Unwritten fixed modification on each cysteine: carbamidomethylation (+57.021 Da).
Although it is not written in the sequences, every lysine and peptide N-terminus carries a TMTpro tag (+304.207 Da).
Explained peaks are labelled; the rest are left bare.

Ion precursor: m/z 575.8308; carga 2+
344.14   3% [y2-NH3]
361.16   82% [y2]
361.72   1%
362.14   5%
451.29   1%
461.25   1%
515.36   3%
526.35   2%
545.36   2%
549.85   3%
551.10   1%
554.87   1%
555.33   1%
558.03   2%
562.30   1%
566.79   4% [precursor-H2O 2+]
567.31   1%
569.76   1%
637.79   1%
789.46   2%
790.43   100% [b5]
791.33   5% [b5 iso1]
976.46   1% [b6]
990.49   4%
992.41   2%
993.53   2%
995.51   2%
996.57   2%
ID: GVTLDWR, 98%
Monoisotopic mass: 1149.6467 Da
Precursor error: +0.3 ppm
Share of listed intensity explained: 82%
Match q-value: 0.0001
Protein match: Malonyl CoA-acyl carrier protein transacylase (KY5_7338, A0A291QLG2)
Protein's organism: Streptomyces formicae
Order taken from the database: G1-D5

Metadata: The sample is from Streptomyces formicae. Conditions of this sample: material: whole-cell biomass; medium: SFM agar; time: 5 days growth. Proteins were cut into peptides with trypsin. The mass spectrometer used was Orbitrap Eclipse, with CID as the fragmentation method. Fragment m/z values are accurate only to about 0.5.